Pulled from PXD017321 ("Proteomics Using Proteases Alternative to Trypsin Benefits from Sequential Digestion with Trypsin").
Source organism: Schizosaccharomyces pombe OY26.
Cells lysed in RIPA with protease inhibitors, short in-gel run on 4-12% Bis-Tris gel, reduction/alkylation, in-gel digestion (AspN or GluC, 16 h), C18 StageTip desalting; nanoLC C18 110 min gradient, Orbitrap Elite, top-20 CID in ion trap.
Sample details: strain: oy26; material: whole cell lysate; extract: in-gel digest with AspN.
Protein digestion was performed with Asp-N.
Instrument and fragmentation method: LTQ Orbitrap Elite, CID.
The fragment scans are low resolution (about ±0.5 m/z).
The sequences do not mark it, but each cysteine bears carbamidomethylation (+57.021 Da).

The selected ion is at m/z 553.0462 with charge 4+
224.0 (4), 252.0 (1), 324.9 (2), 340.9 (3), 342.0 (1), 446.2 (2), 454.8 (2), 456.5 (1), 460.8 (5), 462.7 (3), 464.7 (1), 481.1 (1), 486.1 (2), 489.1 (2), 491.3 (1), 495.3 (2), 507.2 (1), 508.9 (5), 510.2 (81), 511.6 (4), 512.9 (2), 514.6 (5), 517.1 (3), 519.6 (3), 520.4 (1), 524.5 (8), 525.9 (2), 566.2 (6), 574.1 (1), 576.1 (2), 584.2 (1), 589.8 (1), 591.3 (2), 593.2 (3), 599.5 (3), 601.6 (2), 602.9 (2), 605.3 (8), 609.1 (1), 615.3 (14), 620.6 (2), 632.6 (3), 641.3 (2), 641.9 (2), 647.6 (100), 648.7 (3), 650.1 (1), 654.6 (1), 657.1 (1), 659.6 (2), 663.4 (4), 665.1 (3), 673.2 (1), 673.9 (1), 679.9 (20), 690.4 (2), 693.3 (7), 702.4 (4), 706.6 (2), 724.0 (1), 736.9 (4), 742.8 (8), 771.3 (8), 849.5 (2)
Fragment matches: 514.6 = b(5), 519.6 = y(5), 520.4 = y(5) 13C, 615.3 = y(17) 3+, 632.6 = y(6), 647.6 = y(18) 3+, 679.9 = y(19) 3+
Ranking:
1. DGPPFATGRPHHGHLLASTIK, probability 0.90
PTMs: none | Monoisotopic mass: 2208.1552 Da | Explained intensity: 39% | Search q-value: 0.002 | Protein match: Isoleucine--tRNA ligase, cytoplasmic (irs1, O13651) | Residues: 39-59 | Taxon: Schizosaccharomyces pombe | Neutral mass: 2208.156 Da | Residues the ladder does not order: D1-G2, A6-L15, A17-K21